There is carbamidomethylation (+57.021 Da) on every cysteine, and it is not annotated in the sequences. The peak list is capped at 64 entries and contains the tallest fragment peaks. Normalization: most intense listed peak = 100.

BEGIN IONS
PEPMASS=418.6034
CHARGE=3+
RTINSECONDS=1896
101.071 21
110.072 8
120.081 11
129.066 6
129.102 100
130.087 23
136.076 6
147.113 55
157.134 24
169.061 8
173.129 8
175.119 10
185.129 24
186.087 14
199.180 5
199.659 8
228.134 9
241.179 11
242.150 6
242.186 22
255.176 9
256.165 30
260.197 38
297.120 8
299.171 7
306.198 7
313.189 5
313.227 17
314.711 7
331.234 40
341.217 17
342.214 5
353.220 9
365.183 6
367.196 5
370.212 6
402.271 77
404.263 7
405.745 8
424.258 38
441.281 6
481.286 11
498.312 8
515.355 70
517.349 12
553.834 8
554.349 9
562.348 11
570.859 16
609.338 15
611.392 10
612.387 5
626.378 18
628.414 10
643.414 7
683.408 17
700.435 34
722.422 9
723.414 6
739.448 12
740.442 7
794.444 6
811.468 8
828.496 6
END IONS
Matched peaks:
y1: 147.11
y2: 260.20
y3: 331.23
y4: 402.27
y5: 515.36
y6: 643.41
y7: 700.44
y8: 828.50
y11^2: 570.86
b2: 242.19
b3: 313.23
b6: 611.39
b6^2: 306.20
b7: 739.45
y1-H2O: 129.10
y1-NH3: 130.09
y7-NH3: 683.41
y8-NH3: 811.47
y11-NH3^2: 562.35
b7-NH3: 722.42
int AL-CO: 157.13
int AL: 185.13
int QG: 186.09
int LQ: 242.15
int LAA: 256.17
int LQG: 299.17
int ALQ: 313.19
int ALQG: 370.21
int KALQ: 441.28
Q immonium: 101.07
b6 M+1: 612.39
b7-NH3 M+1: 723.41
b7 M+1: 740.44
Candidate: IKALQGQLAALK
Chance of being right: 0.99
Modifications: none
Calculated monoisotopic mass: 1252.7867 Da
Matched intensity: 71%
Bond coverage: 11 of 11
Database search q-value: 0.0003
Neutral mass: 1252.788 Da
Cleavage: one end was not made by the enzyme
Order not fixed by the main ion series: none

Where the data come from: The measurements used Orbitrap Fusion ETD as the mass spectrometer and HCD for fragmentation. The peptides are synthetic standards.